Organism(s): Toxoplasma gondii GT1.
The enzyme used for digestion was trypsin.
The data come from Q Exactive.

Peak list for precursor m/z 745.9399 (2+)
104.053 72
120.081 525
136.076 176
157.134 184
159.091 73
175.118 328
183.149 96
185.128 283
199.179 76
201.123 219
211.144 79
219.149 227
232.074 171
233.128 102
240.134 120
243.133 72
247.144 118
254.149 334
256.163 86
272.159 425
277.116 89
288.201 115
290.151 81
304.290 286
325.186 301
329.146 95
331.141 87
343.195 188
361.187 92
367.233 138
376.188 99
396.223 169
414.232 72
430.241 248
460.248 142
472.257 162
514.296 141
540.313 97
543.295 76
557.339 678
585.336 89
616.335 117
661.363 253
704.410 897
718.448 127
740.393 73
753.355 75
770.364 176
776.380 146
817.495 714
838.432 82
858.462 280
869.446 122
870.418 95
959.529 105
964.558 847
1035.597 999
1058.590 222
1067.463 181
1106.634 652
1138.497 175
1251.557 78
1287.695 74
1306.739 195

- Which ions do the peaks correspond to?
  120.08 [immonium F] | 157.13 [a2] | 175.12 [y1] | 183.15 [internal PL-CO] | 185.13 [b2] | 201.12 [internal LS] | 211.14 [internal PL] | 254.15 [b3-H2O] | 256.16 [internal LAA] | 272.16 [b3] | 290.15 [internal AAF] | 343.20 [internal SLAA] | 367.23 [b4-H2O] | 540.31 [y5-NH3] | 557.34 [y5] | 704.41 [y6] | 817.50 [y7] | 964.56 [y8] | 1035.60 [y9] | 1106.63 [y10] | 1306.74 [y12]

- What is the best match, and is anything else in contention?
  ALSLAAFLFPLATR
Confidence in the match: 0.99
Alternatives: none found